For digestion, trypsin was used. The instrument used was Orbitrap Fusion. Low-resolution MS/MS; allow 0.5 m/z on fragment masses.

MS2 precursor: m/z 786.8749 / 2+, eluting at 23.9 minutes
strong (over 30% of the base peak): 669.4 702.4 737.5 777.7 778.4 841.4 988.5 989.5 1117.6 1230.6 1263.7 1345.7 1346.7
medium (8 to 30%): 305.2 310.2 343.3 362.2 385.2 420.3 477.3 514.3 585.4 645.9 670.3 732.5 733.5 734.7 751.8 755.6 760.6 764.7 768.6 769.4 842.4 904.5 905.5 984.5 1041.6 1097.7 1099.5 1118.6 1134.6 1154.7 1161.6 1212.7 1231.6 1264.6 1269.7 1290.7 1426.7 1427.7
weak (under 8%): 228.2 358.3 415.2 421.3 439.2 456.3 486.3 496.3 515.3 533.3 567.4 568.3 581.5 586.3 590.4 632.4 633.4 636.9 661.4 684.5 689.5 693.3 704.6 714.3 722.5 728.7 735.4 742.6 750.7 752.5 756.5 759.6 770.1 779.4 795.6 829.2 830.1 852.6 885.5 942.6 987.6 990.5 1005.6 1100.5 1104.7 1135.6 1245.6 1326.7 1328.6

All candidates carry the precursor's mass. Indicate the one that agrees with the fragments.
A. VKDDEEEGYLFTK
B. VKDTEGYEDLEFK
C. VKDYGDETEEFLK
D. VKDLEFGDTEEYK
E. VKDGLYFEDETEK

D (VKDLEFGDTEEYK).

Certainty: 0.99
Interpreted peaks: {"y8": 988.5, "y11": 1345.7, "y7": 841.4, "y9": 1117.6, "y8 iso1": 989.5, "y11 iso1": 1346.7, "y5": 669.4, "y12^2": 737.5, "b11": 1263.7, "parent-H2O^2": 777.7, "y10": 1230.6, "b8": 904.5, "b5": 585.4, "y10-H2O": 1212.7, "b6": 732.5, "y2": 310.2, "y9 iso1": 1118.6, "b11 iso1": 1264.6, "y10 iso1": 1231.6, "y7 iso1": 842.4, "y9-H2O": 1099.5, "b12 iso1": 1427.7, "b12": 1426.7, "b6 iso1": 733.5, "b3": 343.3, "b8 iso1": 905.5, "b10": 1134.6, "y5 iso1": 670.3, "b4": 456.3, "b5 iso1": 586.3, "b5-H2O": 567.4, "y11-NH3": 1328.6, "b10 iso1": 1135.6, "b9-H2O": 987.6, "b11-H2O": 1245.6, "b9": 1005.6, "b2": 228.2}